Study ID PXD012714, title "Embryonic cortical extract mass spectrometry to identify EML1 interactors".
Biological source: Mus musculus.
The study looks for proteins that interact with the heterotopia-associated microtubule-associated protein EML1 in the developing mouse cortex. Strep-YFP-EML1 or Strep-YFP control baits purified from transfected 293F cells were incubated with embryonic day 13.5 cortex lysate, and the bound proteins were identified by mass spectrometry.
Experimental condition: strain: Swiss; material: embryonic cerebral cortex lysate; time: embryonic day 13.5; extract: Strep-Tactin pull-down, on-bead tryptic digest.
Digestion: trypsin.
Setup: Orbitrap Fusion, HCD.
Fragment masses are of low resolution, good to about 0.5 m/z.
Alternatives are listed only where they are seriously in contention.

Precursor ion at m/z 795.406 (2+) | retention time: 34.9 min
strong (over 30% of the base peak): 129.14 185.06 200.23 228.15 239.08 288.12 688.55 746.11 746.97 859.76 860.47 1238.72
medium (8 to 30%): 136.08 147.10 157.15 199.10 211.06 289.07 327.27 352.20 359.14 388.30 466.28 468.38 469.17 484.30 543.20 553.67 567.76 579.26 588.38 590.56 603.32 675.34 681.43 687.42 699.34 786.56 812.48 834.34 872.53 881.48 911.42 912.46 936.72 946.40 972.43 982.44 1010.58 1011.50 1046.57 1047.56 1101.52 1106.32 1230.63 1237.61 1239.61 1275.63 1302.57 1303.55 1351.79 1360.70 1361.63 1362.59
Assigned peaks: 129.14: a1, 200.23: a2, 228.15: b2, 681.43: b6-18, 211.06: b2-17, 786.56: p-18(2+), 579.26: y5, 147.10: y1, 699.34: b6, 1047.56: y9, 1230.63: y11-17, 543.20: b5, 1101.52: y10-17, 466.28: y4
Possible identities: {"RADEARPNTIDFGK": "likely, 75%", "LAETQEEISAEVAAK picked at isotope +1": "unlikely, 15%"}
Precursor neutral mass: 1588.797 Da